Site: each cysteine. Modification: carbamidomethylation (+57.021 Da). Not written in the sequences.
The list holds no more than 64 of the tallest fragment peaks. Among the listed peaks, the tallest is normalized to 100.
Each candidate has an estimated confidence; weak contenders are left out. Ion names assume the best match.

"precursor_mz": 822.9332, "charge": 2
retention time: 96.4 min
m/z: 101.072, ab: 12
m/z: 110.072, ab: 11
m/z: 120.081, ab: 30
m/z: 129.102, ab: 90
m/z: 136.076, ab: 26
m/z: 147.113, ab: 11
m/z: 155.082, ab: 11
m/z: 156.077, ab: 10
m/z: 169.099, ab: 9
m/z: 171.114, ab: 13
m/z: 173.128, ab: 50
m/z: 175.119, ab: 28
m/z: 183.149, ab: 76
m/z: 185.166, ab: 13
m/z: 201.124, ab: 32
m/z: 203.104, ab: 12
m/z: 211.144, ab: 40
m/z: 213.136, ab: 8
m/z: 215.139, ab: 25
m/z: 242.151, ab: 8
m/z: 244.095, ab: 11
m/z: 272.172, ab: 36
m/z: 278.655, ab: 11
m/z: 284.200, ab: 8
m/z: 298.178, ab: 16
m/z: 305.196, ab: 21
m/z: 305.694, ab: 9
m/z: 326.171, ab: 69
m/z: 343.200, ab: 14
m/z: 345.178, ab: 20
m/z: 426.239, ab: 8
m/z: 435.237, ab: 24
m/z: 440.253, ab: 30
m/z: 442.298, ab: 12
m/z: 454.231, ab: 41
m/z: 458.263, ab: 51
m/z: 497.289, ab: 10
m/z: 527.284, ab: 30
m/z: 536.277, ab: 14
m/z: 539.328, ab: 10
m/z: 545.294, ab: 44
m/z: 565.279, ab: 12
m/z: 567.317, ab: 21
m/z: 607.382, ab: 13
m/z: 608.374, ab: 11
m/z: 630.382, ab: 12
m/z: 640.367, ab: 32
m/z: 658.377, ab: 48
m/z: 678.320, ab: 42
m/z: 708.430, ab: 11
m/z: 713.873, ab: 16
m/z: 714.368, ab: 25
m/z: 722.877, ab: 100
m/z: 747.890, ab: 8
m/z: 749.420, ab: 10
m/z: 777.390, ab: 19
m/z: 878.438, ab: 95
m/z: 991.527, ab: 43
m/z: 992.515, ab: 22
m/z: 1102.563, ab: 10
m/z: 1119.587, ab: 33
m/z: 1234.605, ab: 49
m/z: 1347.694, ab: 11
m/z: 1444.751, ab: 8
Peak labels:
  175.119 y1
  272.172 y2
  435.237 y3
  678.320 y5
  777.390 y6
  878.438 y7
  991.527 y8
  1119.587 y9
  1234.605 y10
  1347.694 y11
  1444.751 y12
  722.877 y12^2+
  201.124 b2
  298.178 b3
  1102.563 y9-NH3
  713.873 y12-H2O^2+
  714.368 y12-NH3^2+
  749.420 b7-H2O
  173.128 a2
  183.149 LP-CO internal
  211.144 LP internal
  215.139 LT internal
  242.151 QL internal
  244.095 DQ internal
  326.171 PLD internal
  343.200 QLT internal
  454.231 PLDQ internal
  567.317 PLDQL internal
  101.072 Imm-Q
  136.076 Imm-Y
Assignment: SLPLDQLTVNEYPR, probability 99%
Mods: none
Elemental formula: C73H117N19O24
Matched intensity: 60%
Bond coverage: 11 of 13
Observed mass: 1643.852 Da
Residues the ladder does not order: S1-L2, N10-E11

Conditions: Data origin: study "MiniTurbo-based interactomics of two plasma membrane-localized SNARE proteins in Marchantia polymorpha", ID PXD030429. organism=Marchantia polymorpha. The digestion used trypsin. Spectra from Q Exactive, fragmentation method HCD.